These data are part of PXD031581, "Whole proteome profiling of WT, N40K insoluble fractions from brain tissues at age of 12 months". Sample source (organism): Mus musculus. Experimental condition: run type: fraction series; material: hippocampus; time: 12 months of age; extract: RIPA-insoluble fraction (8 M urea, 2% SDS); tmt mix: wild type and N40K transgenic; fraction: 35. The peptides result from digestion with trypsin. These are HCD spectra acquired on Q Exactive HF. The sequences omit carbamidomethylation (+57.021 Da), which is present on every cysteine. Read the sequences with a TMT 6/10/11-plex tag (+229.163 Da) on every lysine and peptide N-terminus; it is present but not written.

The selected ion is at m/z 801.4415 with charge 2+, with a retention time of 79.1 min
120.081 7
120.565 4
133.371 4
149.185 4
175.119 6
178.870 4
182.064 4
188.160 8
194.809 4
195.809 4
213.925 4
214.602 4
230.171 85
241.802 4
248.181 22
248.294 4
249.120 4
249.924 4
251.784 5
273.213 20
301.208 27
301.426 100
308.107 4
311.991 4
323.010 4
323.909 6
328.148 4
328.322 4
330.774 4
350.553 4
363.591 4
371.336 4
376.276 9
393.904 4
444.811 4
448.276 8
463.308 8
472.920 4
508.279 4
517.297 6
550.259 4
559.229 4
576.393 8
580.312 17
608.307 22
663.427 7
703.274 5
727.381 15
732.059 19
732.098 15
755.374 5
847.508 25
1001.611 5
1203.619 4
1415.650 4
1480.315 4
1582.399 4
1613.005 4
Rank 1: AFCFPSSLSK
Estimated confidence: confident
Modified residues: only the fixed ones
Molecular formula: C68[13C]8H118N14[15N]2O19S
Theoretical neutral mass: 1600.8689 Da
Matched intensity: 44%
Backbone bonds with an ion: 8 of 9
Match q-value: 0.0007
Measured neutral mass: 1600.868 Da
Fragment assignments:
376.28	y1
463.31	y2
576.39	y3
663.43	y4
847.51	y6
301.21	b1
448.28	b2
608.31	b3
755.37	b4
273.21	a1
580.31	a3
727.38	a4
120.08	imm(F)
230.17	intact tag